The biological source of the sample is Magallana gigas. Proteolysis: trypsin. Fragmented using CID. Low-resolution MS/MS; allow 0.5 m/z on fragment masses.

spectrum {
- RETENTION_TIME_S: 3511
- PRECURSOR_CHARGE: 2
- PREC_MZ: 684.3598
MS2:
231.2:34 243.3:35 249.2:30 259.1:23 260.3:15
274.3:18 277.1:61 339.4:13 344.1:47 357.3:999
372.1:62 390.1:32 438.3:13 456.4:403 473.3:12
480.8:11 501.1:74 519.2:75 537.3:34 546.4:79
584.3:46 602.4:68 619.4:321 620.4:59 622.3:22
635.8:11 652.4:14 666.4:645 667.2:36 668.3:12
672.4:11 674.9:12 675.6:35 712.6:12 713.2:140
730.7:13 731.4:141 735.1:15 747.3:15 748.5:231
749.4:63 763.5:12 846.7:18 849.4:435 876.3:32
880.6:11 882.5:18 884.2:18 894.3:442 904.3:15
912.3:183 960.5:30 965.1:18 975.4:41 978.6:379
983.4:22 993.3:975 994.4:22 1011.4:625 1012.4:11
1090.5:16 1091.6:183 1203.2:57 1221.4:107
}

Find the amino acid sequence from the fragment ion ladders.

A precursor at m/z 684.3598 with charge 2+ means a neutral mass of 1366.705 Da.

y-ion series, C-terminus onward, starting at 19.018 (water plus a proton):
y ion 357.3: +338.3 = an unresolved gap
y ion 456.4: +99.1 = V
y ion 619.4: +163.0 = Y
y ion 748.5: +129.1 = E
y ion 849.4: +100.9 = T
y ion 978.6: +129.2 = E
y ion 1091.6: +113.0 = L/I
What is left from the last y ion to MH+: 276.1 = a mass that would fit E + F, or E + M(+15.99), or L/I + Y

b series, reading in from the N-terminus, initial value a proton (1.007):
b2 277.1: +276.1 = a mass that would fit E + F, or E + M(+15.99), or L/I + Y
b3 390.1: +113.0 = L/I
b4 519.2: +129.1 = E
b ion 912.3: +393.1 = an unresolved gap
b ion 1011.4: +99.1 = V
b ion 1221.4: +210.0 = a mass that would fit L/I + P
MH+ less water exceeds the last b ion by 128.3, corresponding to K/Q

Reading, N- to C-terminus: (276.1 Da)LETEYV(210.0 Da)(K/Q) (unresolved stretches are given as masses). L is written for L/I.

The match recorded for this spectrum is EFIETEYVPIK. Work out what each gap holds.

Gap 276.1 -> EF (276.111)
Gap 210.0 -> PI (210.137)
Whole peptide: calculated 1366.702 Da, measured 1366.705.

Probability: 99%
Identified fragments:
357.3 y3
456.4 y4
619.4 y5
748.5 y6
849.4 y7
978.6 y8
1091.6 y9
546.4 y9 2+
277.1 b2
390.1 b3
519.2 b4
912.3 b7
1011.4 b8
1221.4 b10
243.3 y2-NH3
960.5 y8-H2O
537.3 y9-H2O 2+
259.1 b2-H2O
372.1 b3-H2O
501.1 b4-H2O
894.3 b7-H2O
249.2 a2
731.4 b6-H2O or y6-NH3
1012.4 b8 iso1